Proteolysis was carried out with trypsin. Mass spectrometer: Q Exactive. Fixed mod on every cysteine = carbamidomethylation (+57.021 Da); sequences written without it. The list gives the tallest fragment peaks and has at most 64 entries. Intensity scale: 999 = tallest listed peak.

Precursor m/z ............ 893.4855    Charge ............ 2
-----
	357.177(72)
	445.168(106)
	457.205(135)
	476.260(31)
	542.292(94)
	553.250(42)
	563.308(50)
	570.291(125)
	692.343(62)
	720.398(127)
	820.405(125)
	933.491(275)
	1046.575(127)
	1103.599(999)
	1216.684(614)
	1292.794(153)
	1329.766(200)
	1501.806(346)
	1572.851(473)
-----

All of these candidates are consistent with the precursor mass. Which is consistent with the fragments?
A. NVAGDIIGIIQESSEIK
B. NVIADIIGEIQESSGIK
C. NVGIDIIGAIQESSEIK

Best fit: A
The b and y ions that match come to 12 for A, 1 for B and 5 for C.

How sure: 99%
Annotation:
* 563.31 = y5
* 692.34 = y6
* 820.41 = y7
* 933.49 = y8
* 1046.58 = y9
* 1103.60 = y10
* 1216.68 = y11
* 1329.77 = y12
* 1501.81 = y14
* 1572.85 = y15
* 457.21 = b5
* 570.29 = b6
* 542.29 = a6
* 357.18 = internal AGDI